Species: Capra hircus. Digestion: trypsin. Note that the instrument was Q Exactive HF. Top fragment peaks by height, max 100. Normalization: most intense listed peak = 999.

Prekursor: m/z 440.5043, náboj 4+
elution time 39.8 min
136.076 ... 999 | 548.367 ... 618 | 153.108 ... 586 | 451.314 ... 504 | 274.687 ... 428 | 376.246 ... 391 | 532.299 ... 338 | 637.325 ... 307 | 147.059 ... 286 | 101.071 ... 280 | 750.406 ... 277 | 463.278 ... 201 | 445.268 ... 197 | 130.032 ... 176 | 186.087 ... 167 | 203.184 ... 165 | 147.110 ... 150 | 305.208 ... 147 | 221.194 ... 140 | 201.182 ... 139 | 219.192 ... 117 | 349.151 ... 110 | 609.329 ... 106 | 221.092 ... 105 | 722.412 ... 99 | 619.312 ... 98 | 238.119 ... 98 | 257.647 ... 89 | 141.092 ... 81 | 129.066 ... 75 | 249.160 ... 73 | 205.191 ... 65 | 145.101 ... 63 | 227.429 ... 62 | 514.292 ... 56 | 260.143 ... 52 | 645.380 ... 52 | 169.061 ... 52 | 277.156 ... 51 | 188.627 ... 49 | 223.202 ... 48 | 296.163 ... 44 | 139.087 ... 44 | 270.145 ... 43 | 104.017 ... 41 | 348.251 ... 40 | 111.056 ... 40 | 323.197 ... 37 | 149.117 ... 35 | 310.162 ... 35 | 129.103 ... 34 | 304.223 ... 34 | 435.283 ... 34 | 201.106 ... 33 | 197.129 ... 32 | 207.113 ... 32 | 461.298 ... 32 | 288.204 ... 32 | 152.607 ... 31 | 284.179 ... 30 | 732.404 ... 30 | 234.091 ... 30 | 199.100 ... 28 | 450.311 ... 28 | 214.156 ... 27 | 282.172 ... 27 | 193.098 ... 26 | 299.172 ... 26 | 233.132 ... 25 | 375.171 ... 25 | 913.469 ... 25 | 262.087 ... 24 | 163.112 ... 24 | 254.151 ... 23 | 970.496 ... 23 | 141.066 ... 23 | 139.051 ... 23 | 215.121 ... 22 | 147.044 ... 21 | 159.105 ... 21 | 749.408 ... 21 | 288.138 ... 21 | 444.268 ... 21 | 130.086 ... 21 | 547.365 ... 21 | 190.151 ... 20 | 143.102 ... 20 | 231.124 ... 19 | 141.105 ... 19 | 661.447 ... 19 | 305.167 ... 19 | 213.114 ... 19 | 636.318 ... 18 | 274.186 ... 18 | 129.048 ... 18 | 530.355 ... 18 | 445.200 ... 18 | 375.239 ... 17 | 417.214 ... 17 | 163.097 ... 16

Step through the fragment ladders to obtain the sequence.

Precursor neutral mass is 1757.988 Da (m/z 440.5043, charge state 4+).

Reading the y ions from the C-terminus, with water plus a proton (19.018) as the start:
y1 451.314: +432.296 = K(+304.21)
y2 548.367: +97.053 = P
y3 661.447: +113.080 = L/I
From the last y ion to the intact peptide (MH+): 1097.55 = a stretch that the mass alone does not identify

Beginning at a proton (1.007), read the b ions from the N-terminus:
b1 376.246: +375.239 = A with the terminal +304.21
b2 463.278: +87.032 = S
b? 637.325: +174.047 = a gap consistent with S + S
b? 750.406: +113.081 = L/I
b? 913.469: +163.063 = Y
b? 970.496: +57.027 = G

Given the precursor mass, the b ion at 970.496 and the y ion at 661.447 break bonds that are 128.06 apart: Q

These singly charged ions give only part of the sequence: (itraq8)-AS<gap 174.047>LYGQLPK(itraq8). L is written for L/I.

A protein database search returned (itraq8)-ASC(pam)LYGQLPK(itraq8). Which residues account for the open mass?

174.047 = C(pam) (calculated 174.046)
Whole peptide: calculated 1757.996 Da, measured 1757.988.

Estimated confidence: 90%
Interpreted peaks: 101.07: Imm-Q, 136.08: Imm-Y, 186.09: int. GQ, 221.09: int. YG, 274.69: y2++, 305.21: tag ion, 348.25: a1, 349.15: int. YGQ, 376.25: b1, 435.28: a2, 445.27: b2-H2O, 451.31: y1, 463.28: b2, 530.36: y2-H2O, 548.37: y2, 609.33: a3, 619.31: b3-H2O, 637.33: b3, 661.45: y3, 722.41: a4, 750.41: b4, 913.47: b5, 970.50: b6